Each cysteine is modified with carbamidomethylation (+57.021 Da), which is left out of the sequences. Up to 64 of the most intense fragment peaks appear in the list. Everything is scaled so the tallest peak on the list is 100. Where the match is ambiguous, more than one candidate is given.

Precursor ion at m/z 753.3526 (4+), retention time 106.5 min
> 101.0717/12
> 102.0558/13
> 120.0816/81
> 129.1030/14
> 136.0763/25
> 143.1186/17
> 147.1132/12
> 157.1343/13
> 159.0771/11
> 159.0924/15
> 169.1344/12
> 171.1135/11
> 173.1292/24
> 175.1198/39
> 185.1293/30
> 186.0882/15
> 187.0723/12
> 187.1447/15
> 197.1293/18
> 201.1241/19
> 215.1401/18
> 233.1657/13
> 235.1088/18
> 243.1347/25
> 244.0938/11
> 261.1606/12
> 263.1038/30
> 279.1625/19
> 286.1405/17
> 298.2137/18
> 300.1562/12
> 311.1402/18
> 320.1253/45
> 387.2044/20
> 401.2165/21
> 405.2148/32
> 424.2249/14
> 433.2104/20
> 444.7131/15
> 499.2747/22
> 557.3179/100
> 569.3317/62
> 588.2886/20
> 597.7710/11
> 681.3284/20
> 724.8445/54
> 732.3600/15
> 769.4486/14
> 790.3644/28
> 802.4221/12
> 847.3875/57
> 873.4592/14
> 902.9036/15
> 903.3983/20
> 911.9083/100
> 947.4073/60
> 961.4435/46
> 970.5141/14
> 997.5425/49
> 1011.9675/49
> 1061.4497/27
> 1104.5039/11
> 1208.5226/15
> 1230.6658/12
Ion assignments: [(175.1198, "y1 +R"), (401.2165, "y3 +PE"), (557.3179, "y4 +R"), (279.1625, "y4²⁺"), (588.2886, "y9²⁺"), (681.3284, "y10²⁺ +W"), (724.8445, "y11²⁺ +S"), (790.3644, "y12²⁺ +M"), (847.3875, "y13²⁺ +N"), (911.9083, "y14²⁺ +E"), (961.4435, "y15²⁺ +V"), (1011.9675, "y16²⁺ +T"), (1104.5039, "y18²⁺ +GQ"), (263.1038, "b2 +FD"), (320.1253, "b3 +G"), (433.2104, "b4 +I"), (732.3600, "b7 +LAD"), (902.9036, "y14-H2O²⁺"), (903.3983, "y14-NH3²⁺"), (235.1088, "a2"), (405.2148, "a4"), (143.1186, "internal GI-CO"), (157.1343, "internal LA-CO"), (159.0771, "internal AD-CO"), (171.1135, "internal GI"), (173.1292, "internal TV-CO"), (185.1293, "internal LA"), (186.0882, "internal GQ"), (187.0723, "internal AD"), (201.1241, "internal TV"), (244.0938, "internal EN"), (286.1405, "internal DGI"), (298.2137, "internal ILA"), (300.1562, "internal LAD"), (101.0717, "Imm-Q"), (102.0558, "Imm-E"), (120.0816, "Imm-F"), (159.0924, "Imm-W")]
Suggested sequence: FDGILADAGQTVENMSWMLVCDRPER, confident
Modifications: only the fixed ones
Theoretical neutral mass: 3009.3783 Da
Error: +1.0 ppm
Protein: E3 ubiquitin-protein ligase HUWE1 (HUWE1, Q7Z6Z7)
Neutral mass: 3009.381 Da
Order not fixed by the main ion series: F1-D2, L5-D7, G9-Q10, M18-D22, P24-E25

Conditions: The sample was sourced from Homo sapiens. The protein sample was treated with trypsin for digestion. Fragmentation used: HCD.